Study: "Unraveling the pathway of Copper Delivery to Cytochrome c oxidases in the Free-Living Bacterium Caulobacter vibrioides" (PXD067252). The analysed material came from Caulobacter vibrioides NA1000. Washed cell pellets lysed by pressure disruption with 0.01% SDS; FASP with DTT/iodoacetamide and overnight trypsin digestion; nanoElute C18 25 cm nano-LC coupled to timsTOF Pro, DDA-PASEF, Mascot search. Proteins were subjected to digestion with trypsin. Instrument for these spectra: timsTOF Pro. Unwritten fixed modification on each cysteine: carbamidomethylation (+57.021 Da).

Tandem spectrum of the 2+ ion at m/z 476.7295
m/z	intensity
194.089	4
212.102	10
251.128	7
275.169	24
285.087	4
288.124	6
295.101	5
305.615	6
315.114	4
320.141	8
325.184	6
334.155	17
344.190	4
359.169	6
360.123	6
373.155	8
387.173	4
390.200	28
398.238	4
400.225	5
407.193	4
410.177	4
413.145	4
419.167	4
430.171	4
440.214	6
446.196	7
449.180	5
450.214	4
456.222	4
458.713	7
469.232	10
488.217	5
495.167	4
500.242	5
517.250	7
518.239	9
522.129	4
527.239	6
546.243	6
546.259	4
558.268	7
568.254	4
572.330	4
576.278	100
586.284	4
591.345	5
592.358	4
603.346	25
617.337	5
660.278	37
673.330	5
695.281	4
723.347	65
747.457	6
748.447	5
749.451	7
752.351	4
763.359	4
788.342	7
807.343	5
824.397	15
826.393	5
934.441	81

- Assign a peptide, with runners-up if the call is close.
  QTFWDAGK
Confidence: confident, 99%

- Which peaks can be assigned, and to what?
    275.169 y3
  390.200 y4
  576.278 y5
  723.347 y6
  824.397 y7
  558.268 y5-H2O
  212.102 b2-H2O
  359.169 b3-H2O
  546.243 b4-NH3
  660.278 b5-H2O
  788.342 b7-H2O
  334.155 internal-FW
  430.171 internal-WDAG
  449.180 internal-FWD

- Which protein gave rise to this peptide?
  Succinate dehydrogenase cytochrome b556 subunit (sdhC, A0A0H3CDW7), residues 93 to 100.

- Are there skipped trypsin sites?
  None.

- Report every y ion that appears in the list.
  y3, y4, y5, y6 and y7.

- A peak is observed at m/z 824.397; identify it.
  The annotation at m/z 824.397 is y7, which stands for the last 7 residues (TFWDAGK), charge 1+.